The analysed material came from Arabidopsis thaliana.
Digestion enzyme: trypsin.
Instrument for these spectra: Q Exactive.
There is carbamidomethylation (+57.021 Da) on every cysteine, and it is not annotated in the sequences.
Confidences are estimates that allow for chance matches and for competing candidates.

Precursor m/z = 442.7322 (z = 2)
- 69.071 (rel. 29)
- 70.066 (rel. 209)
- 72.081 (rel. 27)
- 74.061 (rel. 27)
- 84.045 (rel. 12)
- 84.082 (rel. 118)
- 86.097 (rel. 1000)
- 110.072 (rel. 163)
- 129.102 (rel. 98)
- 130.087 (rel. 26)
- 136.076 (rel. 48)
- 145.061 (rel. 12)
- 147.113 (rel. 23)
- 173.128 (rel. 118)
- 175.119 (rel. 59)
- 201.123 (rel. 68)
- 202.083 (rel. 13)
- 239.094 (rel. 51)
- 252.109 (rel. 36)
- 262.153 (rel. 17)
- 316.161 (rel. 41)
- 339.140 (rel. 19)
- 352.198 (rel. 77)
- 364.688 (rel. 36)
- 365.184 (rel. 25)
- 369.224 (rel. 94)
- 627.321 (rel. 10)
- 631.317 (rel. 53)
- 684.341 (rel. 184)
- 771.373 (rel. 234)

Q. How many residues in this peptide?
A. 9 residues long.

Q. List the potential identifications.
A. ISGGSNPPR
Chance of being right: 0.99

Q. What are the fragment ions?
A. 70.066 immonium P, 86.097 immonium L/I, 145.061 internal-SG, 173.128 a2, 175.119 y1, 201.123 b2, 202.083 internal-SN, 352.198 y3-17, 369.224 y3, 627.321 y6, 684.341 y7, 771.373 y8

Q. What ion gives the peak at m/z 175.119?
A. m/z 175.119 is assigned as y1, that is, the last residue (R), charge 1+.

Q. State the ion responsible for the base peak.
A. At m/z 86.097 the ion is immonium L/I, which denotes the immonium ion of leucine or isoleucine.

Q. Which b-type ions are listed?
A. b2.